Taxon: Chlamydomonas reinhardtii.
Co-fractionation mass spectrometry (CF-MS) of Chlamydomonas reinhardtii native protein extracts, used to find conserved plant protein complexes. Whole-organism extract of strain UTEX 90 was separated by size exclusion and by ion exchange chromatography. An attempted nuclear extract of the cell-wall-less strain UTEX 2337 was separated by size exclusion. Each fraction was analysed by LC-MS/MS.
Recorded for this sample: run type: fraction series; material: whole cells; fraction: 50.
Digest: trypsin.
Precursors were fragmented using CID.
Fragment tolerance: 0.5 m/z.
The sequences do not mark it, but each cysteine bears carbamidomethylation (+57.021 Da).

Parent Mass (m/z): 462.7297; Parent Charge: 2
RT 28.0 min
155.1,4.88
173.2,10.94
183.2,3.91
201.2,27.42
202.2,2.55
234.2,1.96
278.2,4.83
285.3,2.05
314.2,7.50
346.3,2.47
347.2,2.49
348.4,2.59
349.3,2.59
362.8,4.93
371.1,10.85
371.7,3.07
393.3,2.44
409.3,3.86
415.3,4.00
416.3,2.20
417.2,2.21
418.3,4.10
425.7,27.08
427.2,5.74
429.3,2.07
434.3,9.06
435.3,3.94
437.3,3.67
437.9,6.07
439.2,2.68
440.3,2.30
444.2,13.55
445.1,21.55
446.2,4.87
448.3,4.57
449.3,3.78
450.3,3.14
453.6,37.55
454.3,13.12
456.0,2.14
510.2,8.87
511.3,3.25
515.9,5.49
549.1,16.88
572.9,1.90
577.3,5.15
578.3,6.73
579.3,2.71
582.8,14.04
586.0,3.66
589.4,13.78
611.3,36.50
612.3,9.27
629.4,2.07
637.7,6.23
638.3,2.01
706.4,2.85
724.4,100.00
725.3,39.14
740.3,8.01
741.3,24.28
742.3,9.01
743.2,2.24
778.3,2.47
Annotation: y2 +MK at 278.2, y3 +M at 409.3, y4 +T at 510.2, y5 +T at 611.3, y6 +L at 724.4, b2 +AE at 201.2, b3 +L at 314.2, b4 +T at 415.3, b7 +TMM at 778.3, y6-H2O at 706.4, b2-H2O at 183.2, b6-H2O at 629.4, a2 at 173.2, precursor-H2O²⁺ at 453.6, y4 13C at 511.3, y5 13C at 612.3, y6 13C at 725.3
Best match: AELTTMMK
Confidence: 0.99
Modified residues: none; Calculated mass: 923.4456 Da; Intensity explained: 50%; Bond coverage: 6 of 7; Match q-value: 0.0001; From protein: Carbamoyl phosphate synthase arginine-specific large chain, chloroplastic (CHLRE_08g358580v5, A0A2K3DGA4); Position in protein: 452-459; Measured neutral mass: 923.445 Da; Residues the ladder does not order: A1-E2